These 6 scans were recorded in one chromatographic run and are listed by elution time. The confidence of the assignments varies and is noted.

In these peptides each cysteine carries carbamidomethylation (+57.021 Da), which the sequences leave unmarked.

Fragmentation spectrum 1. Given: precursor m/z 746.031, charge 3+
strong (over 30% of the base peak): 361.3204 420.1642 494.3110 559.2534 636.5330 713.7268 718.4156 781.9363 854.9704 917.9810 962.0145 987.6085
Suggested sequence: SESGS[Phospho]PSAGGHSKPPHSPLVLK
P(correct): 30%
Other contenders: S[Phospho]ESGSPSAGGHSKPPHSPLVLK - 15%; SES[Phospho]GSPSAGGHSKPPHSPLVLK - 10%; SESGSPSAGGHS[Phospho]KPPHSPLVLK - 5%
Positional isomers that this scan does not fully resolve.
Fragment ions, assuming the first:
494.3110 → y9^2
718.4156 → y14-18^2
854.9704 → y17^2
987.6085 → y9

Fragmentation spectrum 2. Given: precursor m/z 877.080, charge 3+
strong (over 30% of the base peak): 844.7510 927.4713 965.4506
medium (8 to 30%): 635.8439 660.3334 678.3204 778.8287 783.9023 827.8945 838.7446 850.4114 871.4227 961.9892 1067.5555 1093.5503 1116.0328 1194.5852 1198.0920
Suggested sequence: HSSSPLS[Phospho]PGGPTHLTKPTTTSSSER
P(correct): 80%
Other contenders: HSSS[Phospho]PLSPGGPTHLTKPTTTSSSER - 5%
Positional isomers that this scan does not fully resolve.
Organism: Homo sapiens
Fragment ions, assuming the first:
678.3204 → b7-98
783.9023 → b16-98^2
927.4713 → y18^2
961.9892 → y19-98^2
965.4506 → y9
1093.5503 → y10
1116.0328 → y21^2
1194.5852 → y11

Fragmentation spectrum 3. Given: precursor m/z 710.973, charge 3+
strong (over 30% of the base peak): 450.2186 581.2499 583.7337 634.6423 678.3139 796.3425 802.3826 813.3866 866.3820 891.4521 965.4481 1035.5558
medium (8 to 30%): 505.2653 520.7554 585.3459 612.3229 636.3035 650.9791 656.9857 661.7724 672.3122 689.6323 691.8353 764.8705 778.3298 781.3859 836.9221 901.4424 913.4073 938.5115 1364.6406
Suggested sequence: HS[Phospho]SNPPLESHVGWVM[Oxidation]DSR
P(correct): 60%
Other contenders: HSS[Phospho]NPPLESHVGWVM[Oxidation]DSR - 30%
Positional isomers that this scan does not fully resolve.
Organism: Homo sapiens
Fragment ions, assuming the first:
583.7337 → b10^2
661.7724 → b12^2
678.3139 → precursor-98^3
764.8705 → y13^2
781.3859 → y14-64^2
802.3826 → y7-64
813.3866 → y14^2
866.3820 → y7
965.4481 → y8

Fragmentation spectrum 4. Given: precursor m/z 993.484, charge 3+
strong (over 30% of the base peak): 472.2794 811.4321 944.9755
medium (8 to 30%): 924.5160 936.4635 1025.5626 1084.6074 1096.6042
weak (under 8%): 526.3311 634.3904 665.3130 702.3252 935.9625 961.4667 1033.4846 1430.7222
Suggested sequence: LKGQVSQETLSEEAS[Phospho]SQATLPNQPVEK
P(correct): 30%
Other contenders: LKGQVSQETLSEEASS[Phospho]QATLPNQPVEK - 25%; LKGQVSQETLS[Phospho]EEASSQATLPNQPVEK - 20%; LKGQVS[Phospho]QETLSEEASSQATLPNQPVEK - 5%
Positional isomers that this scan does not fully resolve.
Organism: Homo sapiens
Fragment ions, assuming the first:
472.2794 → y4
526.3311 → b5
811.4321 → y7
924.5160 → y8
1025.5626 → y9
1084.6074 → b10
1096.6042 → y10

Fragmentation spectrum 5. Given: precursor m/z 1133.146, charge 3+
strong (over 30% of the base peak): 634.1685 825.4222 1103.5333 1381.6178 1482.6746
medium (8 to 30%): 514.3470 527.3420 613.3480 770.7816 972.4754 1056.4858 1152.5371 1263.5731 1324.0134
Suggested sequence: ASDPHLGTPS[Phospho]PEDCELETYDMFPDTIHSR
P(correct): 25%
Other contenders: ASDPHLGT[Phospho]PSPEDCELETYDMFPDTIHSR - 20%; AS[Phospho]DPHLGTPSPEDCELETYDMFPDTIHSR - 10%
Positional isomers that this scan does not fully resolve.
Fragment ions, assuming the first:
613.3480 → y5
825.4222 → y7
972.4754 → y8
1103.5333 → y9
1381.6178 → y11
1482.6746 → y12

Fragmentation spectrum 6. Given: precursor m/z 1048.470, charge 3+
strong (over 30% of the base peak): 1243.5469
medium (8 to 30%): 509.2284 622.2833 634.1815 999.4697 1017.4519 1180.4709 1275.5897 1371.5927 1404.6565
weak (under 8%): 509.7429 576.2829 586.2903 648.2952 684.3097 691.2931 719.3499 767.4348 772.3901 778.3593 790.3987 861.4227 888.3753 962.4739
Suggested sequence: DIWPPAQAPTS[Phospho]SQELAGAPEPQGSCAQGGR
P(correct): 20%
Other contenders: DIWPPAQAPTSS[Phospho]QELAGAPEPQGSCAQGGR - 20%; DIWPPAQAPT[Phospho]SSQELAGAPEPQGSCAQGGR - 15%
Positional isomers that this scan does not fully resolve.
Fragment ions, assuming the first:
509.2284 → y10^2
622.2833 → y12^2
648.2952 → y6
778.3593 → y16^2
790.3987 → b7-18
861.4227 → b8-18
1017.4519 → y10
1243.5469 → y12
1371.5927 → y14

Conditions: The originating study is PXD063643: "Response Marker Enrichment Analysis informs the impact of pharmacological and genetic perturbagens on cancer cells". Sample species: Homo sapiens. Sample details: strain: HL-60; material: acute myeloid leukaemia cell line cells; health: acute myeloid leukaemia; treatment: cytarabine; dose: 2 µM; time: 2 h; extract: phosphopeptide enrichment (TiO2). Digestion enzyme: trypsin. Spectra were acquired on Q Exactive.